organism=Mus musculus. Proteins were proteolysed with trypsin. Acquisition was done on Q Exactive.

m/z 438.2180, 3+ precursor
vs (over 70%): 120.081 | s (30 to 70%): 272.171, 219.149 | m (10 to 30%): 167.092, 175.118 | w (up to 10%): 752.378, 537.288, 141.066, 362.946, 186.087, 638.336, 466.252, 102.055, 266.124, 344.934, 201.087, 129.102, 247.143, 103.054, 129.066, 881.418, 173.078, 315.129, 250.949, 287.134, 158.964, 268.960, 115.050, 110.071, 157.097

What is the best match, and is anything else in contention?
FVGGAENTAH[Carbamidomethyl]PR
Match probability: 90%
Alternative assignments: none close

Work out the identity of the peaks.
* 102.06 = E immonium
* 110.07 = H immonium
* 115.05 = internal GG
* 120.08 = F immonium
* 129.07 = internal GA
* 129.10 = internal VG-CO
* 157.10 = internal VG
* 175.12 = y1
* 186.09 = internal GGA
* 201.09 = internal AE
* 219.15 = a2
* 247.14 = b2
* 266.12 = internal AH[Carbamidomethyl]
* 272.17 = y2
* 287.13 = internal NTA
* 315.13 = internal AEN
* 466.25 = y3
* 537.29 = y4
* 638.34 = y5
* 752.38 = y6
* 881.42 = y7